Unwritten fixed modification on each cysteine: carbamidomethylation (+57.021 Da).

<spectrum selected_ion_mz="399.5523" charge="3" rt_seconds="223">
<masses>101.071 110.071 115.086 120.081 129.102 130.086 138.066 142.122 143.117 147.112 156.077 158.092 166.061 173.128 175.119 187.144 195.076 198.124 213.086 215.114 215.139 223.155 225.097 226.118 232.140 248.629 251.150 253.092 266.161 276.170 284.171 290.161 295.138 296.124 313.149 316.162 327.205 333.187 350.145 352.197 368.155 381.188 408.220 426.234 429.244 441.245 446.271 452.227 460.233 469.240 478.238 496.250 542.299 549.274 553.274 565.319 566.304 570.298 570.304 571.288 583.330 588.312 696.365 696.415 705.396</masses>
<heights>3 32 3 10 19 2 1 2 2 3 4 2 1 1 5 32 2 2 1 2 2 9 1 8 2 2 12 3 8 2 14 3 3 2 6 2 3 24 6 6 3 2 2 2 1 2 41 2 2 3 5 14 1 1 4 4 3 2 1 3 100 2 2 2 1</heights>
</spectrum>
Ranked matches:
#1 FKPQSLPDHK | firm, 99%
Mods: none; Formula: C55H85N15O15; Explained intensity: 32%; Bond coverage: 6 of 9; Observed mass: 1195.635 Da; Stretches of unproven order: F1-K2, P3-Q4, P7-D8
Assignments: 101.071 (Q immonium) | 110.071 (H immonium) | 120.081 (F immonium) | 129.102 (y1-H2O+) | 130.086 (y1-NH3+) | 147.112 (y1+) | 248.629 (y4++) | 266.161 (y2-H2O+) | 276.170 (b2+) | 284.171 (y2+) | 295.138 (int. PQS-H2O) | 313.149 (int. PQS) | 350.145 (int. PDH) | 381.188 (y3-H2O+) | 426.234 (int. PQSL) | 441.245 (int. KPQS) | 478.238 (y4-H2O+) | 496.250 (y4+) | 570.304 (b5-H2O+) | 571.288 (b5-NH3+) | 588.312 (b5+) | 696.365 (y6+)

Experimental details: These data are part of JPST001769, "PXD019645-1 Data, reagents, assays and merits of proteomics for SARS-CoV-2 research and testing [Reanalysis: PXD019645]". The sample was digested using trypsin. The measurements were made on Orbitrap Fusion Lumos.